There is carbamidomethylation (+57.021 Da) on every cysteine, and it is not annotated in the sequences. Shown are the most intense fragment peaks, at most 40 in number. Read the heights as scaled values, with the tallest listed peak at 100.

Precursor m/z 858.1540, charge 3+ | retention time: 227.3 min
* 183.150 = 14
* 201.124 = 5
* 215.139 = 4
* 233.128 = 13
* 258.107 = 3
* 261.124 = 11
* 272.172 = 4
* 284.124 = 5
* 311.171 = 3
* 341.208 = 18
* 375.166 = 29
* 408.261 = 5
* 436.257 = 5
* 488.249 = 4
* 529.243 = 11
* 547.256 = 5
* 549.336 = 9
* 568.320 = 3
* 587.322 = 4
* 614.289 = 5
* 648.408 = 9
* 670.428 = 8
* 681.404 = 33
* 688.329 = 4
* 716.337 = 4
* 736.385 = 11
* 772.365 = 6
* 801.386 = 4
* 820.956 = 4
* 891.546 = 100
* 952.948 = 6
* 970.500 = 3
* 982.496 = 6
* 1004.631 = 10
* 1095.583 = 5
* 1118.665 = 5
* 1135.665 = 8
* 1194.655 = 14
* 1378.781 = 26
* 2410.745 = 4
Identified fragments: [(891.546, "y9"), (681.404, "y7"), (375.166, "internal-PYN"), (1378.781, "y13"), (341.208, "y7 2+"), (1194.655, "b13"), (233.128, "internal-PY-CO"), (529.243, "b6-H2O"), (261.124, "internal-PY"), (1004.631, "y10"), (982.496, "b11"), (772.365, "b9"), (1095.583, "b12"), (547.256, "b6"), (436.257, "internal-PAGPL"), (1118.665, "y11"), (488.249, "internal-PYNL"), (272.172, "y2"), (311.171, "internal-PGGV")]
Candidates, best first:
  TGPYGAPAGPLIVPYNLPLPGGVVPR (confidence 90%)
Modifications: none
Elemental formula: C122H190N30O31
Precursor error: +7.3 ppm
Bonds covered: 10 of 25
Protein match: Galectin-3 (LGALS3, P17931)
Protein positions: 104-129
Neutral mass: 2571.440 Da
Order not shown by the fragments: T1-A6, P7-G9, P10-L11, P14-Y15, P18-L19, P20-V24, P25-R26

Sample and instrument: The sample derives from Homo sapiens. The experiment used HCD for fragmentation.